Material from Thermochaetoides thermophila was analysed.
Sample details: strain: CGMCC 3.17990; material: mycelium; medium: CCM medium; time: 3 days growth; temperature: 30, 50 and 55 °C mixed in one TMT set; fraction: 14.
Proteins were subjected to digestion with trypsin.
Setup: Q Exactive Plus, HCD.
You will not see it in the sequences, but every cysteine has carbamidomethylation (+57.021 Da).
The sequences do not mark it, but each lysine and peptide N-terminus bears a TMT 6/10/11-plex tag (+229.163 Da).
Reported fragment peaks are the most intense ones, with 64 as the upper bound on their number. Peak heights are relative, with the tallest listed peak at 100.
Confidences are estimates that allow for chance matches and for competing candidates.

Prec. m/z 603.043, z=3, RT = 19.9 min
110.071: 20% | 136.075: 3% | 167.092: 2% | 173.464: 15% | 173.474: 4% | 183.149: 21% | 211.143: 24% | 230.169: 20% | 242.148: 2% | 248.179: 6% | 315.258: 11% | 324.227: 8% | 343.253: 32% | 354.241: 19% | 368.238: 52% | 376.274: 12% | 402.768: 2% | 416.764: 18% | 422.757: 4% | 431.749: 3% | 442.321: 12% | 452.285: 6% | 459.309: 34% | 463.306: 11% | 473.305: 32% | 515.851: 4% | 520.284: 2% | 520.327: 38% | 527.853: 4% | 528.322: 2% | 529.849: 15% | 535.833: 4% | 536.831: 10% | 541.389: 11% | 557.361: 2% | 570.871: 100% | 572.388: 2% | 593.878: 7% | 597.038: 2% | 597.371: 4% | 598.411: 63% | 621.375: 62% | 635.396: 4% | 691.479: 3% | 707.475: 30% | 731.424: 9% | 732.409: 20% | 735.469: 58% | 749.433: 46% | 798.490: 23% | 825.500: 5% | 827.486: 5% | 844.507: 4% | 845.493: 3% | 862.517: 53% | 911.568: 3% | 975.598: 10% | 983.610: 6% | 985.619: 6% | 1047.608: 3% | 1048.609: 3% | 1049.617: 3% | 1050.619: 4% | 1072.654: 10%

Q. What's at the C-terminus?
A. K = lysine.

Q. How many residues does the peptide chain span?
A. Residues: 13.

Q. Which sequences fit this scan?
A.
1) IVVGHPLLQTGSK - 99%

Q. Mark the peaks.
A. [(376.27, "y1"), (463.31, "y2"), (520.33, "y3"), (621.38, "y4"), (749.43, "y5"), (862.52, "y6"), (975.60, "y7"), (1072.65, "y8"), (536.83, "y8++"), (343.25, "b1"), (442.32, "b2"), (541.39, "b3"), (598.41, "b4"), (735.47, "b5"), (368.24, "b5++"), (416.76, "b6++"), (473.31, "b7++"), (529.85, "b8++"), (593.88, "b9++"), (731.42, "y5-H2O"), (732.41, "y5-NH3"), (844.51, "y6-H2O"), (845.49, "y6-NH3"), (422.76, "y6-H2O++"), (528.32, "y8-NH3++"), (635.40, "b10-H2O++"), (315.26, "a1"), (707.48, "a5"), (597.04, "prec-H2O+++"), (597.37, "prec-NH3+++"), (183.15, "PL-CO internal"), (211.14, "PL internal"), (242.15, "LQ internal"), (324.23, "PLL internal"), (452.29, "PLLQ internal"), (110.07, "immonium H"), (230.17, "whole tag")]

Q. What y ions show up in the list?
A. y1, y2, y3, y4, y5, y6, y7 and y8.

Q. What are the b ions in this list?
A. b1, b2, b3, b4, b5, b6, b7, b8 and b9.

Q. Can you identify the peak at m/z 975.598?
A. The peak at m/z 975.598 is y7: the last 7 residues (LLQTGSK), charge 1+.